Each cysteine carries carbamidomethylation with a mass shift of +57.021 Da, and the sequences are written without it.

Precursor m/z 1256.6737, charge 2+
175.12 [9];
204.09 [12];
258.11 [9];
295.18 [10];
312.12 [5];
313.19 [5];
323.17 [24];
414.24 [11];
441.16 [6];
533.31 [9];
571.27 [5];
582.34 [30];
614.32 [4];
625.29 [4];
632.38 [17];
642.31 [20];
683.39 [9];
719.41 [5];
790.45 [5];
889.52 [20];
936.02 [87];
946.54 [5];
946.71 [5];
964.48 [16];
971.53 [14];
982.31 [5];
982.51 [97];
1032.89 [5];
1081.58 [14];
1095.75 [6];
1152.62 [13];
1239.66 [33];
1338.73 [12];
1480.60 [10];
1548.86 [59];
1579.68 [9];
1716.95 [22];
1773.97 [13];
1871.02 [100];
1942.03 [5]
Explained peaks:
175.12	y_1
414.24	y_4
582.34	y_6
683.39	y_7
982.51	y_10
1081.58	y_11
1152.62	y_12
1239.66	y_13
1338.73	y_14
1548.86	y_16
1716.95	y_18
1773.97	y_19
1871.02	y_20
936.02	y_20 2+
1942.03	y_21
971.53	y_21 2+
313.19	b_3
571.27	b_5
642.31	b_6
964.48	b_10
295.18	b_3-H2O
625.29	b_6-NH3
614.32	a_6
258.11	internal-QE
323.17	internal-APGP
533.31	internal-PGPAPL
Leading candidate: LAQEEAPGPAPLVSAVPMATPAPAAR [99%]
Chemical formula: C111H182N30O34S | Calculated mass: 2511.3155 Da | Precursor mass error: +6.9 ppm | Matched intensity: 85% | Backbone bonds with an ion: 15 of 25 | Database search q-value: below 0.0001 | Taxon: Homo sapiens | Neutral mass: 2511.333 Da | Residues whose order the peaks leave open: L1-Q3, P9-A10, P11-L12, P17-A19, P21-A22, P23-A25

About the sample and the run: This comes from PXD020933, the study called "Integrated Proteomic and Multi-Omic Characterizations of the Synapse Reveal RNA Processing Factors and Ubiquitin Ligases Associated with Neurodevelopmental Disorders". Species in the dataset: Homo sapiens and Mus musculus. Sample conditions: strain: hiPSC-derived induced neurons; material: induced neurons; time: 3 weeks; extract: postsynaptic density fraction. Peptides were generated by digestion with trypsin. Instrument = Q Exactive; fragmentation = HCD.